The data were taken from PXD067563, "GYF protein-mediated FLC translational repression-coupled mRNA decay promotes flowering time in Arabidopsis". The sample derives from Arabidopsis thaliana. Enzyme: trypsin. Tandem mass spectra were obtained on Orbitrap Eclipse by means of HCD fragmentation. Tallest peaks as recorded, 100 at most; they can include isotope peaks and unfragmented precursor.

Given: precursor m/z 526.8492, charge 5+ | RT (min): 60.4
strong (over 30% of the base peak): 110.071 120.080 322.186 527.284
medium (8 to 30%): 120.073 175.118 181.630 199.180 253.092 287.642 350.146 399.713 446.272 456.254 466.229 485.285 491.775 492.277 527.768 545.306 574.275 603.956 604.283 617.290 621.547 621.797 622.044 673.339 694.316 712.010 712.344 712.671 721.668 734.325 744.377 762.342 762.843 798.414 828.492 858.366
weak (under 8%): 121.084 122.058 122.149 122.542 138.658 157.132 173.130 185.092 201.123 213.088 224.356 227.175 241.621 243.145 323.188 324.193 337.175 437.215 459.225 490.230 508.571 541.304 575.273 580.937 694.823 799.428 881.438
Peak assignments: y1 (175.118), y2 (322.186), y3 (437.215), y4 (574.275), y4^2 (287.642), y5 (673.339), y5^2 (337.175), y6 (744.377), y7 (881.438), y12^2 (762.342), y12^3 (508.571), y18^3 (712.010), PD-CO internal (185.092), PD internal (213.088), DH internal (253.092), PDH internal (350.146), Imm-H (110.071), Imm-F (120.080), Imm-F M+1 (121.084), y2 M+1 (323.188), y18^3 M+1 (712.344), y12^2 M+1 (762.843)
Interpretation: FPDHPDIATLHDNFEHAVHDFR
Chance of being right: 0.90
Modified residues: none; Chemical formula: C119H164N34O35; Calculated monoisotopic mass: 2629.2098 Da; Error: -0.1 ppm; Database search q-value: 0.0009; Observed mass: 2629.210 Da